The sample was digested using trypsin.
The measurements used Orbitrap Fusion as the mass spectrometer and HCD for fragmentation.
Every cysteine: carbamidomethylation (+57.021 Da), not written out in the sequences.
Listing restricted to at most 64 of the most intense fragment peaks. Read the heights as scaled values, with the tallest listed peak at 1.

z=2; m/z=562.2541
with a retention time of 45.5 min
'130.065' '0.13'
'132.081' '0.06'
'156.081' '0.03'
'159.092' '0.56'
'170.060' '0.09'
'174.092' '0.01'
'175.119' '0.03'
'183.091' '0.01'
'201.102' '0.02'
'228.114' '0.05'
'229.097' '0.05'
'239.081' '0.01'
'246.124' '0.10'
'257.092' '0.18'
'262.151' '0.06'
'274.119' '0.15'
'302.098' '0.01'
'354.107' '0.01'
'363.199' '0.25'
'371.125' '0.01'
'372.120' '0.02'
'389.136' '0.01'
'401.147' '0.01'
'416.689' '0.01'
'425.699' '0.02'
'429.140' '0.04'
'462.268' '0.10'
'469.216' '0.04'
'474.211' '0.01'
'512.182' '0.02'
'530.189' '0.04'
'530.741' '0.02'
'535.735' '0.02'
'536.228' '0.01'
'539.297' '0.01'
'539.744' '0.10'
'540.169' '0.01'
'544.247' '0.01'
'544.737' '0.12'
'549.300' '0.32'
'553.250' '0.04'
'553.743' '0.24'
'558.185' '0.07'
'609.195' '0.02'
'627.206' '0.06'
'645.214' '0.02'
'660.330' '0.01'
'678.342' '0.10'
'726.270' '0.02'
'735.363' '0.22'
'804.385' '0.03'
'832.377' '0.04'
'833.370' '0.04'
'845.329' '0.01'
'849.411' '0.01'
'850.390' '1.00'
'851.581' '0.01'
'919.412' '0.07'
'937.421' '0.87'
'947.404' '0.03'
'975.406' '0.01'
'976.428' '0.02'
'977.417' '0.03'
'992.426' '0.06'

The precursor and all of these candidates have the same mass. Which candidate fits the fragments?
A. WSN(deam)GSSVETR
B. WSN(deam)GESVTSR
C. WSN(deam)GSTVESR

Pick B, WSN(deam)GESVTSR. Matched b and y fragment ions: 8 for A, 12 for B and 9 for C.

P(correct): 99%
Labelled peaks: y1 = 175.12, y2 = 262.15, y3 = 363.20, y4 = 462.27, y5 = 549.30, y6 = 678.34, y7 = 735.36, y8 = 850.39, y8(2+) = 425.70, y9 = 937.42, y9(2+) = 469.22, b2 = 274.12, y6-18 = 660.33, y8-18 = 832.38, y8-17 = 833.37, y8-18(2+) = 416.69, y9-18 = 919.41, b3-17 = 372.12, b4-17 = 429.14, b5-17 = 558.19, b6-17 = 645.21, b8-17 = 845.33, a2 = 246.12, precursor-18(2+) = 553.25, precursor-17(2+) = 553.74, int(N(deam)GE) = 302.10, immonium W = 159.09